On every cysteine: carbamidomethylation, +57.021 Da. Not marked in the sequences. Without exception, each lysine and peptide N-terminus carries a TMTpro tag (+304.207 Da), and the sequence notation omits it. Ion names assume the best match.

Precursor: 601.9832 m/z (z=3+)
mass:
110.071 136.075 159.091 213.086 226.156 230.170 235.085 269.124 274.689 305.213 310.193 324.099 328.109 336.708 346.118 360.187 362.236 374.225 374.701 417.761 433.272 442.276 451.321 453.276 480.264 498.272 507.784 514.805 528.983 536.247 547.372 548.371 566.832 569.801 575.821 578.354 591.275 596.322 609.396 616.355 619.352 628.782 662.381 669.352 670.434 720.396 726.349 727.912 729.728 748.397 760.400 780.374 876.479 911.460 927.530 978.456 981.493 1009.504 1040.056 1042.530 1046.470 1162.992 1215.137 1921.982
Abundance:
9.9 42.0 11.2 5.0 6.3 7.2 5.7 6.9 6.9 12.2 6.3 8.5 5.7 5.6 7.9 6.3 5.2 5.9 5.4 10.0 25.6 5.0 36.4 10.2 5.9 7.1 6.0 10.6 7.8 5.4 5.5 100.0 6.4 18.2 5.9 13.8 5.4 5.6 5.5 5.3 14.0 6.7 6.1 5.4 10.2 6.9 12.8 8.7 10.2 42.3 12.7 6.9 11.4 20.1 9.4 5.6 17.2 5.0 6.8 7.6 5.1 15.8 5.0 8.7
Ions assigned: [(548.371, "y2"), (748.397, "b3"), (136.075, "imm(Y)"), (451.321, "y1"), (433.272, "b1"), (911.460, "b4"), (619.352, "b2"), (305.213, "tag ion"), (159.091, "imm(W)"), (324.099, "int YC"), (346.118, "int CGQ"), (274.689, "y2²⁺"), (720.396, "a3")]
Call: QWEYCGQPK [0.99]
Formula: C69[13C]14H124N16[15N]4O22S
Theoretical neutral mass: 1802.9271 Da
Mass error: +0.4 ppm
Bonds covered: 6 of 8
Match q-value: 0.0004
Protein: Peptidyl-tRNA hydrolase 2, mitochondrial (PTRH2, Q9Y3E5)
Organism: Homo sapiens

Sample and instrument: Sample source (organism): Homo sapiens. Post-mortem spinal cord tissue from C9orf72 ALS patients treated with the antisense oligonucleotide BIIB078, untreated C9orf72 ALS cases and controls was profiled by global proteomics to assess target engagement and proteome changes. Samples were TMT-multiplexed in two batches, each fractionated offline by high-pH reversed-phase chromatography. Conditions of this sample: run type: fraction series; material: spinal cord tissue; extract: high-pH reversed-phase peptide fraction; fraction: 86. Digestion was done with trypsin. Instrument and fragmentation method: Orbitrap Astral, HCD.